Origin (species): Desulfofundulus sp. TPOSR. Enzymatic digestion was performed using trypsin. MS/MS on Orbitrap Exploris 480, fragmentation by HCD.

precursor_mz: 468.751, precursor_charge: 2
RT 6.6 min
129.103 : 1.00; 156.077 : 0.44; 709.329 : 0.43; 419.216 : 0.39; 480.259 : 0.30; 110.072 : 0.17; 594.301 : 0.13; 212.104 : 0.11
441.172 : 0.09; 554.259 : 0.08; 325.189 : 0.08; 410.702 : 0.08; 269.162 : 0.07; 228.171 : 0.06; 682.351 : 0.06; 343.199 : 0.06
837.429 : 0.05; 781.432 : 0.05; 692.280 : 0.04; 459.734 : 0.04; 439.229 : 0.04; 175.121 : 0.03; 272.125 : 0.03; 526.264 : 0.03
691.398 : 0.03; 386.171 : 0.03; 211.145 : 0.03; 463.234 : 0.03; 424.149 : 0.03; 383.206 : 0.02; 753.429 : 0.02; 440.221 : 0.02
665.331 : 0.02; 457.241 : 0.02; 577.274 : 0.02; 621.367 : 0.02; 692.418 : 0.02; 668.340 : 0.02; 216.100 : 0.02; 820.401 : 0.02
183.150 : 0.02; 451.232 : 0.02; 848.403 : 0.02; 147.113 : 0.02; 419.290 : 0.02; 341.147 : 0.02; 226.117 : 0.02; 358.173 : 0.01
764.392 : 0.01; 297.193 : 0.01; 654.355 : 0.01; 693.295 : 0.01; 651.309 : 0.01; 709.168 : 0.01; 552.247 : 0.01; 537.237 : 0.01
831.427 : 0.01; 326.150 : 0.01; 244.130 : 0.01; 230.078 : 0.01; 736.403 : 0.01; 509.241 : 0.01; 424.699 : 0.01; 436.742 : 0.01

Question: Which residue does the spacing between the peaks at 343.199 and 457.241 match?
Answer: Delta = 114.042; match: asparagine (N) (residue mass 114.043).

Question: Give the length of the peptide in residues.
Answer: Number of residues: 8.

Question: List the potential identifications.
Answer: VKDNPNIH [near certain, 99%]

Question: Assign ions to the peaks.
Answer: Imm-H at 110.072, y1 at 156.077, b2-NH3 at 211.145, int(NP) at 212.104, b2 at 228.171, int(DN) at 230.078, int(KD) at 244.130, y2 at 269.162, b3-H2O at 325.189, int(NPN) at 326.150, b3 at 343.199, int(KDN) at 358.173, y3 at 383.206, y7-NH3++ at 410.702, y7++ at 419.216, b4-H2O at 439.229, int(DNPN) at 441.172, b4 at 457.241, y4-NH3 at 463.234, y4 at 480.259, y5-NH3 at 577.274, y5 at 594.301, b6-NH3 at 651.309, b6 at 668.340, y6 at 709.329, b7-NH3 at 764.392, y7-NH3 at 820.401, y7 at 837.429

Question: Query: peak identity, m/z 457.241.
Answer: The ion b4 accounts for m/z 457.241: the first 4 residues (VKDN), charge 1+.

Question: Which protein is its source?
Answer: Quinone-modifying oxidoreductase subunit QmoA (SAMN02745219_03059, A0A1M6L541, Desulfofundulus thermosubterraneus), residues 301 to 308.

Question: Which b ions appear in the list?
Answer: b2, b3, b4 and b6.